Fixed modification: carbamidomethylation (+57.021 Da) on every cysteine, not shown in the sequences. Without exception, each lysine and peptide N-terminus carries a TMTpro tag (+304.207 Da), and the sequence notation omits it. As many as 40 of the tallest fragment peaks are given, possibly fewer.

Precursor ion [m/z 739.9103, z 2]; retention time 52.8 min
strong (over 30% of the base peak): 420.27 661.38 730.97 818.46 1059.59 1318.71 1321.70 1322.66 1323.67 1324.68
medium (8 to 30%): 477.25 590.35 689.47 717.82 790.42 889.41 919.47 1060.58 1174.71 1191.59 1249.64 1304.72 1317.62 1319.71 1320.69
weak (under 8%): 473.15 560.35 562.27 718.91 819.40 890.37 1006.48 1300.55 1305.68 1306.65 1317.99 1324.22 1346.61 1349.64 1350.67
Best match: DGIVETSGQLR
Certainty: fair, 65%
Not ruled out: DGLVETSGQLR, speculative, 30%
I/L variants: identical fragment masses.
Measured neutral mass: 1477.806 Da
Interpreted peaks (top candidate): b1 420.27; y4 473.15; b2 477.25; y5 560.35; a3 562.27; b3 590.35; y6 661.38; b4 689.47; parent-H2O++ 730.97; y7 790.42; b5 818.46; b5 iso1 819.40; y8 889.41; y8 iso1 890.37; b6 919.47; b7 1006.48; y10 1059.59; y10 iso1 1060.58; b9-NH3 1174.71; b9 1191.59; b10 1304.72; b10 iso1 1305.68

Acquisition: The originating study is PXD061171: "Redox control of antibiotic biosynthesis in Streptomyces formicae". The sample was prepared from Streptomyces formicae. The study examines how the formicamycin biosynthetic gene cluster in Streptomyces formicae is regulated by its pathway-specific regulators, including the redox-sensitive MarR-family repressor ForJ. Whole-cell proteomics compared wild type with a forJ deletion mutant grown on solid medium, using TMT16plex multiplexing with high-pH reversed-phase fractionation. Conditions of this sample: material: whole-cell biomass; medium: SFM agar; time: 5 days growth. Proteins were proteolysed with trypsin. Instrument: Orbitrap Eclipse, CID. Low-resolution MS/MS; allow 0.5 m/z on fragment masses.